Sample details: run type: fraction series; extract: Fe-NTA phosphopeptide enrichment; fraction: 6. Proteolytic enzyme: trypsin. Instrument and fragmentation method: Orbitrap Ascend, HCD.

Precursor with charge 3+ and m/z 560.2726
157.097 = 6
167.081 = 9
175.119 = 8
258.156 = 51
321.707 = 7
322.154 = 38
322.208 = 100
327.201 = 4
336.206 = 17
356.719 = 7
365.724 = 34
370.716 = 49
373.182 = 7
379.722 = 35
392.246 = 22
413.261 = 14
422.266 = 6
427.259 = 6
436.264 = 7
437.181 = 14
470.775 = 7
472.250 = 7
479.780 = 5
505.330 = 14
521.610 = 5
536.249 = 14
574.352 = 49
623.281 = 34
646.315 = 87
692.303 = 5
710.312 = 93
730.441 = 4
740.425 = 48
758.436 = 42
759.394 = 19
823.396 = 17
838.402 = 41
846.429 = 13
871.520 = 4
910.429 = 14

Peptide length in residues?
12 residues long.

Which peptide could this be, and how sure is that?
(+304.21)-SLS(+79.97)PSLSSVDM(+15.99)R - 0.99

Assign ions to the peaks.
y1 (175.119); y2-CH4SO (258.156); y2 (322.154); y3-CH4SO (373.182); b1 (392.246); y3 (437.181); y4-CH4SO (472.250); b2 (505.330); y4 (536.249); b3-H3PO4 (574.352); y5 (623.281); y6-CH4SO (646.315); y6-H2O (692.303); y6 (710.312); b5-H3PO4 (758.436); y7-CH4SO (759.394); y7 (823.396); b5-H2O (838.402); y8-CH4SO (846.429); b6-H3PO4 (871.520); y8 (910.429)

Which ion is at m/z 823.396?
Identity of m/z 823.396: y7 - the last 7 residues (LSSVDMR), charge 1+.

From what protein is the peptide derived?
Fibrinogen silencer-binding protein (FSBP, O95073), residues 191 to 202.

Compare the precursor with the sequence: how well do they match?
Against the calculated m/z of 560.2729, the error is -0.6 ppm.